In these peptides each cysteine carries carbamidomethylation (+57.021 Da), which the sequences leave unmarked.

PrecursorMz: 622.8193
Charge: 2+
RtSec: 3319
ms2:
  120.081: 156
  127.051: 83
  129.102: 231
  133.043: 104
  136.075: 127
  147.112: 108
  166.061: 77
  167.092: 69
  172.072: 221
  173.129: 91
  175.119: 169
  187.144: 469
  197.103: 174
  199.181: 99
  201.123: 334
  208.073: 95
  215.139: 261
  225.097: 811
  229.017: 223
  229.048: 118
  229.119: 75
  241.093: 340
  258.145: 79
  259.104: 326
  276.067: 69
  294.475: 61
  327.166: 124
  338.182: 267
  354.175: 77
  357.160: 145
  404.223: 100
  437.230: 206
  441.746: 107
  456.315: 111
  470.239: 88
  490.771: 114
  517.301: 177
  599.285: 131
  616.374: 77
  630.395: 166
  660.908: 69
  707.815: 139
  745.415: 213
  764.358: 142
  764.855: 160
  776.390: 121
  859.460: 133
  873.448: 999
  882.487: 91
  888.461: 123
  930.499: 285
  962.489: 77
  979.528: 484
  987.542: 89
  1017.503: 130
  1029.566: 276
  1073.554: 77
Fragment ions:
| m/z | ion |
|---|---|
| 147.11 | y1 +K |
| 517.30 | y4 +LEQ |
| 616.37 | y5 +V |
| 776.39 | y6 +C |
| 873.45 | y7 +P |
| 437.23 | y7++ |
| 1073.55 | y9 +SL |
| 172.07 | b2 +GN |
| 259.10 | b3 +S |
| 129.10 | y1-H2O |
| 258.15 | y2-NH3 |
| 241.09 | b3-H2O |
| 354.18 | b4-H2O |
| 357.16 | internal PCV |
| 470.24 | internal LPCV |
| 599.29 | internal PCVLE |
| 133.04 | imm. C(cam) |
Possible identities:
1. GNSLPCVLEQK [0.99]
Calculated monoisotopic mass: 1243.6231 Da
Precursor error: +0.8 ppm
Share of listed intensity explained: 34%
Backbone bonds with an ion: 7 of 10
Probable second peptide in the scan: SHLLDCCPHDILAGTR (3+), giving y1 175.12, b2 225.10, b3 338.18, y4 404.22, y6 630.40, y9 979.53

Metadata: The biological source of the sample is Homo sapiens. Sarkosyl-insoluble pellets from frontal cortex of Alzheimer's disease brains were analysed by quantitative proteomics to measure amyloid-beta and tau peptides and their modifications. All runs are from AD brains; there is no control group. Conditions of this sample: material: frontal cortex; clinical group: Alzheimer's disease. Proteins were cut into peptides with trypsin. Acquired on Orbitrap Eclipse with HCD.